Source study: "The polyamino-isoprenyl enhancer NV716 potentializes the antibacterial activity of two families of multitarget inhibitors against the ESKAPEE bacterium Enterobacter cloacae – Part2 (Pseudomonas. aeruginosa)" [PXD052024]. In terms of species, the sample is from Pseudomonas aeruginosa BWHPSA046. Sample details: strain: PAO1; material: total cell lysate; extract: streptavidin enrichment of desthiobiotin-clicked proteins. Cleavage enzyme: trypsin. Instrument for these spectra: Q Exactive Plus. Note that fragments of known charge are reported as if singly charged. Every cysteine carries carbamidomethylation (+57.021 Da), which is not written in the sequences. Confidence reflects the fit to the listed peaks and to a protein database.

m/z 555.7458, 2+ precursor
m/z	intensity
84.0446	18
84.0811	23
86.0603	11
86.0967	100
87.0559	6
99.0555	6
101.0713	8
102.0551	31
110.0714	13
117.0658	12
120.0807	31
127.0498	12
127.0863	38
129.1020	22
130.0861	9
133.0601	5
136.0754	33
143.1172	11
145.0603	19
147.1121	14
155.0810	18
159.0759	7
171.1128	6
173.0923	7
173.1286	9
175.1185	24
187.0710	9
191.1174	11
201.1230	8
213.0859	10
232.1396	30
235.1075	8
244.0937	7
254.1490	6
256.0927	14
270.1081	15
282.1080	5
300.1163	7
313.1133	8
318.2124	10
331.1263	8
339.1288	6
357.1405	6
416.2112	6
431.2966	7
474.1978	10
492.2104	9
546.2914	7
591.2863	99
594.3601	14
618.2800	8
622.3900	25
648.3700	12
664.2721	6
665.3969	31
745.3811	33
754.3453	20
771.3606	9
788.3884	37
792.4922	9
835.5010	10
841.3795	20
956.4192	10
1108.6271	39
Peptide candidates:
1) GPDSYPFN[Deamidated]GR, 0.95
Modified residues: deamidation on N8 | Calculated monoisotopic mass: 1109.4778 Da | Share of listed intensity explained: 33% | Bond coverage: 6 of 9 | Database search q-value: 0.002 | Neutral mass: 1109.477 Da
Assignments:
imm(F)	120.0807
a2	127.0863
imm(Y)	136.0754
b2	155.0810
y1	175.1185
y2	232.1396
b3	270.1081
int(PDS-H2O)	282.1080
int(PDS)	300.1163
b4-H2O	339.1288
b4	357.1405
y5	591.2863
y6	754.3453
y7	841.3795